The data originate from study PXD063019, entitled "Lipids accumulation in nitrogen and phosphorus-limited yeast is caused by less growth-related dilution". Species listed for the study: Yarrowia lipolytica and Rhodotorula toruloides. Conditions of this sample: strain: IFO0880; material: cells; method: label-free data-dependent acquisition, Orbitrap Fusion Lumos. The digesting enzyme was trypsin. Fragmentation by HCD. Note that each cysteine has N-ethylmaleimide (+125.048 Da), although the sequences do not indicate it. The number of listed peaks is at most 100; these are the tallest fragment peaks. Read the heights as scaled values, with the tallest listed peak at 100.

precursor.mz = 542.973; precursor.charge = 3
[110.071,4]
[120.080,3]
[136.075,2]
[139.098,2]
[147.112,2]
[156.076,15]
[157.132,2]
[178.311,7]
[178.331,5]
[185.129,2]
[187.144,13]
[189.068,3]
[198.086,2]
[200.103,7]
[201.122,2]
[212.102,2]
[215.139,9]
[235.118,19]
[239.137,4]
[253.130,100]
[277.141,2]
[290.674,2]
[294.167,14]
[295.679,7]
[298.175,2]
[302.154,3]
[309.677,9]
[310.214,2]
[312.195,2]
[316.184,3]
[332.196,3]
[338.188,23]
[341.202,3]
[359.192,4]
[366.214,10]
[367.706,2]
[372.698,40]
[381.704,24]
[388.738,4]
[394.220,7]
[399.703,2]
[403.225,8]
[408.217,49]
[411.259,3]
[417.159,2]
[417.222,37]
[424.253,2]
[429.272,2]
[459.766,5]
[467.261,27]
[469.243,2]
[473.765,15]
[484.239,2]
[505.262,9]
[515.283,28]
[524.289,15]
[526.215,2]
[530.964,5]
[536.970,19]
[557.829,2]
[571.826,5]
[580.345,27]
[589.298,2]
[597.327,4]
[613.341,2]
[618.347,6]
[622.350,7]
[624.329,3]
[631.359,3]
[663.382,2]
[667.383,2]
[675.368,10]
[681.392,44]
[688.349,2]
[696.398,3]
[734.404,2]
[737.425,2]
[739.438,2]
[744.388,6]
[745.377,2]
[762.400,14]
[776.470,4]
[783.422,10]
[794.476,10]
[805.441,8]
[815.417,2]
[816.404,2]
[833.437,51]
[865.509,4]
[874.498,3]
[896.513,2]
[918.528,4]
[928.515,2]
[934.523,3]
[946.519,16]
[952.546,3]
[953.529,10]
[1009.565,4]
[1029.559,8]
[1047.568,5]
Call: RHPNLGSALTITLPH
Confidence: almost certain, 99%
PTMs: none
Intensity explained: 84%
Cleavages seen: 12 of 14
Termini: one end was not made by the enzyme
Order not fixed by the main ion series: R1-H2, P3-N4
Marked peaks:
110.071  immonium H
156.076  y1
157.132  int(AL-28)
185.129  int(AL)
187.144  int(LT-28)
212.102  int(PN)
215.139  int(LT)
235.118  y2-18
253.130  y2
277.141  b2-17
290.674  y5^2
294.167  b2
298.175  int(TIT-18)
309.677  b5^2
316.184  int(TIT)
332.196  y6-18^2
338.188  b6^2
341.202  y6^2
366.214  y3
372.698  b7-18^2
381.704  b7^2
388.738  y7-18^2
408.217  b8-18^2
417.222  b8^2
424.253  y8-18^2
429.272  int(LTIT)
467.261  y4
469.243  int(PNLGS)
473.765  b9^2
505.262  b4
515.283  b10-18^2
524.289  b10^2
536.970  precursor-18^3
571.826  b11-18^2
580.345  y5
618.347  b5
622.350  b12-18^2
631.359  b12^2
663.382  y6-18
667.383  y13^2
675.368  b6
681.392  y6
734.404  a7
744.388  b7-18
745.377  b7-17
762.400  b7
776.470  y7-18
794.476  y7
805.441  a8
816.404  b8-17
833.437  b8
865.509  y8
918.528  a9
928.515  b9-18
946.519  b9
952.546  y9
1009.565  y10
1029.559  b10-18
1047.568  b10